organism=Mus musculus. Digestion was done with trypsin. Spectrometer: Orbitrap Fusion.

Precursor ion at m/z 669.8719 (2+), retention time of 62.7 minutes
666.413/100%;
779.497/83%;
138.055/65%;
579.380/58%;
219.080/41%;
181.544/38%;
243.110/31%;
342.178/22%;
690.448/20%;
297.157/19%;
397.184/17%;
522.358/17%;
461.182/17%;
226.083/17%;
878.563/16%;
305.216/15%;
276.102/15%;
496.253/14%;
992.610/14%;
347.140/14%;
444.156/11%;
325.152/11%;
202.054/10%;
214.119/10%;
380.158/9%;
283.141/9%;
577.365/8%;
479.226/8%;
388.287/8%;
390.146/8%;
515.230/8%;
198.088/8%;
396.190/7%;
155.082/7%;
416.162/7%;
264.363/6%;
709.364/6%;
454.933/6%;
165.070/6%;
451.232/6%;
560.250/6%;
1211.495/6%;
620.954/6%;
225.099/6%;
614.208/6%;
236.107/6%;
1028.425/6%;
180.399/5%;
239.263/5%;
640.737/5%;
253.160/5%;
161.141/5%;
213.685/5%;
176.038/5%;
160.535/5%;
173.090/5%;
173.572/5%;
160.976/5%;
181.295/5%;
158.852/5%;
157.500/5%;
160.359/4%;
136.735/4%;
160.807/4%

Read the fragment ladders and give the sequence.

Since the precursor at m/z 669.8719 has charge 2+, its neutral mass is 1337.729 Da.

y ions read from the C-terminal end; the starting point is water plus a proton (19.018):
y2 522.358: +503.340 = possibly A + K(+304.21)
y3 579.380: +57.022 = G
y4 666.413: +87.033 = S
y5 779.497: +113.084 = L/I
y6 878.563: +99.066 = V
y7 992.610: +114.047 = N
The last y ion falls 346.13 short of MH+, which corresponds to a gap of unknown composition

Reading the b ions from the N-terminus, with a proton (1.007) as the start:
b2 219.080: +218.073 = possibly A + M(+15.99), or M + S
b3 347.140: +128.060 = Q
b4 461.182: +114.042 = N
b5 560.250: +99.068 = V

These steps get as far as {218.073}QNVLSG{503.340}, leaving the gaps open. Read L as L or I.

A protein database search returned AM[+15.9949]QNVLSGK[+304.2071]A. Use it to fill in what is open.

218.073 = AM[+15.9949] (calculated 218.073)
503.340 = K[+304.2071]A (calculated 503.339)
Calculated mass 1337.730 Da; observed 1337.729 Da.

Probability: 99%
Annotated peaks: 155.082 -> b2-CH4SO | 214.119 -> int. NV | 219.080 -> b2 | 243.110 -> int. QN | 276.102 -> int. M[+15.9949]Q | 283.141 -> b3-CH4SO | 305.216 -> tag ion | 342.178 -> int. QNV | 347.140 -> b3 | 390.146 -> int. M[+15.9949]QN | 397.184 -> b4-CH4SO | 444.156 -> b4-NH3 | 461.182 -> b4 | 496.253 -> b5-CH4SO | 522.358 -> y2 | 560.250 -> b5 | 577.365 -> int. SGK[+304.2071] | 579.380 -> y3 | 666.413 -> y4 | 690.448 -> int. LSGK[+304.2071] | 779.497 -> y5 | 878.563 -> y6 | 992.610 -> y7